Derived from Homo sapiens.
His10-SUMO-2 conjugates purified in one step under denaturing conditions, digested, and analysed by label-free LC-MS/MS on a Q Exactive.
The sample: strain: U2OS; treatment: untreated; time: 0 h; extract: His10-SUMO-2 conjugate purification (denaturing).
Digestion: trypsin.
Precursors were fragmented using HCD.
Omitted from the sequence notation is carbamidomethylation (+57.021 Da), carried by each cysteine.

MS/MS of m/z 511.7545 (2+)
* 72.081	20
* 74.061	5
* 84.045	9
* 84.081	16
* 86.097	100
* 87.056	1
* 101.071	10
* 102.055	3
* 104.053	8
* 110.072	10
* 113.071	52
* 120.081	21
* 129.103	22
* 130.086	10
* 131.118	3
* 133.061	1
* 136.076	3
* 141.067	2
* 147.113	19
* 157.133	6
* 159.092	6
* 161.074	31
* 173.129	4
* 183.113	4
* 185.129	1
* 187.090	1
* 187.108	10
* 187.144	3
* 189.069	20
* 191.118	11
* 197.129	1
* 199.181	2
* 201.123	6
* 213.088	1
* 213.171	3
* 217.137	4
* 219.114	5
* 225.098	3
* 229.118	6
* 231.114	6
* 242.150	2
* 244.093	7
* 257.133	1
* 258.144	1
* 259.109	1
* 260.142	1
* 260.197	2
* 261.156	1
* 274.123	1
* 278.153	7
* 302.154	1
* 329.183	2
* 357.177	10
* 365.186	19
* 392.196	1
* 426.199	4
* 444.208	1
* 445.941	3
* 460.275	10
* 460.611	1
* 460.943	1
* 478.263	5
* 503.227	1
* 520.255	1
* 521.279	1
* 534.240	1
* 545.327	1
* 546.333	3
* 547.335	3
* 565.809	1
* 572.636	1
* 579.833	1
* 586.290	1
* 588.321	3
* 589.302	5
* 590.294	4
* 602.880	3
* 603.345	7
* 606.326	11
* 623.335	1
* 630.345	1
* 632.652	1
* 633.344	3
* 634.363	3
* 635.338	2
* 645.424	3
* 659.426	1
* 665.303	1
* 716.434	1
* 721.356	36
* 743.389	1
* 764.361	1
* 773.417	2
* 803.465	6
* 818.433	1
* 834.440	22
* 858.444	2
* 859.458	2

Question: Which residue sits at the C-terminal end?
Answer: Residue: lysine (K).

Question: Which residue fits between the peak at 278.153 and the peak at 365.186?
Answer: The gap is 87.033, which matches serine (S), residue mass 87.032.

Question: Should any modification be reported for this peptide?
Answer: No, nothing to report.

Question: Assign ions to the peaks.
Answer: 84.045 is imm(Q-NH3); 84.081 is imm(K-NH3); 86.097 is imm(L/I); 101.071 is imm(Q); 104.053 is imm(M); 129.103 is y1-H2O; 130.086 is y1-NH3; 147.113 is y1; 161.074 is a2; 173.129 is IS-CO internal; 183.113 is IS-H2O internal; 189.069 is b2; 201.123 is IS internal; 229.118 is ID internal; 242.150 is QI internal; 244.093 is DQ internal; 260.142 is y2-H2O; 278.153 is y2; 302.154 is b3; 329.183 is QIS internal; 357.177 is IDQ internal; 365.186 is y3; 444.208 is DQIS internal; 588.321 is y5-H2O; 589.302 is y5-NH3; 606.326 is y5; 721.356 is y6; 834.440 is y7

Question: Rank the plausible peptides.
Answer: GMIDQISMK
P(correct): 0.99

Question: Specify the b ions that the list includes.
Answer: b2 and b3.